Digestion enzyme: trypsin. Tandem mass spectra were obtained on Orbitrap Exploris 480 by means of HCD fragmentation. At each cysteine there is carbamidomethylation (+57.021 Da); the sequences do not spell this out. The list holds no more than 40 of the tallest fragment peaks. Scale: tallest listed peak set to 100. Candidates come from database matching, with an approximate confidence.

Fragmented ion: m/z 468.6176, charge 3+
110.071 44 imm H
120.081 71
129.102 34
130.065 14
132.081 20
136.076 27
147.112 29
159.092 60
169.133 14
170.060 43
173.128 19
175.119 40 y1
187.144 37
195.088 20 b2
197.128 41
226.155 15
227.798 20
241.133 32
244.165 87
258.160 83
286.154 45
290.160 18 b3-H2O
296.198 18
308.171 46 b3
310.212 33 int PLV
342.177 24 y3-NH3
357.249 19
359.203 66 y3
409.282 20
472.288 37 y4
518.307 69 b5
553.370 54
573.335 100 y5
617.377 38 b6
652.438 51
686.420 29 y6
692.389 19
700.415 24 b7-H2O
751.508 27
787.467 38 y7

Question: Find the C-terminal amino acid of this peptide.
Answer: Arginine, R.

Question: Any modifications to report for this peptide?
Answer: No reportable modification.

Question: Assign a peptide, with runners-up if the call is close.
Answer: HGLPLVTLTLPSR
Confidence: 99%
Likely interfering peptide: WVVPVLPK, charge 2, m/z 469.30; its peaks: 147.112 is y1; 244.165 is y2; 286.154 is b2; 357.249 is y3; 553.370 is y5; 652.438 is y6; 751.508 is y7